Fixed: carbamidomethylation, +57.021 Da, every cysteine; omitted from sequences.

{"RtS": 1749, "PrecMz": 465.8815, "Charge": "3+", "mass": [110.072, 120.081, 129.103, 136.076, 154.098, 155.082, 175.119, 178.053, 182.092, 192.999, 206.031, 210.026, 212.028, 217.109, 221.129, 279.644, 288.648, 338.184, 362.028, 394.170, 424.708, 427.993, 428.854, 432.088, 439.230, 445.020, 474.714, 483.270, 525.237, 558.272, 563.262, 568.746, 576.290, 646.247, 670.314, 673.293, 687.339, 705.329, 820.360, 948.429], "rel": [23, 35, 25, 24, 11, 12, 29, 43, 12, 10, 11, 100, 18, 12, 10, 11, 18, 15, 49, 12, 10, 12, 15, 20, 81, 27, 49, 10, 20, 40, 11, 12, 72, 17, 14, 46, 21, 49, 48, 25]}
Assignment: QAFTGADEHTYR
Conf.: 99%
Modifications: none | Chemical formula: C60H86N18O21 | Share of listed intensity explained: 55% | Source protein: Nuclear envelope membrane protein (CHLRE_17g707750v5, A8IRA1) | Species: Chlamydomonas reinhardtii | Observed mass: 1394.623 Da
Interpreted peaks: 110.072 H immonium, 120.081 F immonium, 136.076 Y immonium, 175.119 y1, 182.092 b2-H2O, 279.644 y4-H2O^2, 288.648 y4^2, 338.184 y2, 439.230 y3, 474.714 y8^2, 525.237 y9^2, 558.272 b6-H2O, 576.290 y4, 673.293 b7-H2O, 705.329 y5, 820.360 b8, 948.429 y8

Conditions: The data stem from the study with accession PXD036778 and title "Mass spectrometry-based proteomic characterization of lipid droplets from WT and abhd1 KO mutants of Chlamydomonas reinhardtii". This one is from Chlamydomonas reinhardtii. Experimental condition: material: isolated lipid droplets; treatment: nitrogen starvation; genotype: abhd1-1 knockout. Enzyme: trypsin. Measurements were performed with Q Exactive HF as the instrument.